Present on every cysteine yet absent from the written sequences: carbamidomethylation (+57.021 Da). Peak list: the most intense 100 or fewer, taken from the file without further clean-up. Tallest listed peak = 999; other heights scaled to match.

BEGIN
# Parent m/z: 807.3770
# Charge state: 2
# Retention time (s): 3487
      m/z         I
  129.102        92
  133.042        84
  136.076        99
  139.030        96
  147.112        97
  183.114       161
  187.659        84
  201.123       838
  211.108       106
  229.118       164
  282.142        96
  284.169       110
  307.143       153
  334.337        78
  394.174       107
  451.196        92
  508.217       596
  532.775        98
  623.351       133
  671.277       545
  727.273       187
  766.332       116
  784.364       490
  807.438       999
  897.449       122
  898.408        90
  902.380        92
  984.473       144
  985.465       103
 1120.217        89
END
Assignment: EVADNTSILYGGSCK
Probability correct: 0.99
Lower-ranked matches: none close
Mods: only the fixed ones | Formula: C67H108N18O26S | Intensity explained: 61% | Cleavages seen: 10 of 14 | Order not shown by the fragments: E1-V2, A3-T6
Ion assignments: 129.102 y1-H2O, 133.042 immonium C(cam), 136.076 immonium Y, 147.112 y1, 201.123 a2, 211.108 b2-H2O, 229.118 b2, 282.142 b3-H2O, 307.143 y2, 394.174 y3, 451.196 y4, 508.217 y5, 671.277 y6, 784.364 y7, 897.449 y8, 984.473 y9

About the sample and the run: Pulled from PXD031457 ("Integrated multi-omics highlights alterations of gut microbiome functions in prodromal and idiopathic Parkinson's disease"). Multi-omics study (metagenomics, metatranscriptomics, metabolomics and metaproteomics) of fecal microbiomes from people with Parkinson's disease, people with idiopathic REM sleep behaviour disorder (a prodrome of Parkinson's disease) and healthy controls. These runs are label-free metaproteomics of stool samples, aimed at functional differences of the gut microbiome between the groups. Recorded for this sample: organism: human gut metagenome; material: feces. Enzyme: trypsin. Run on Q Exactive HF.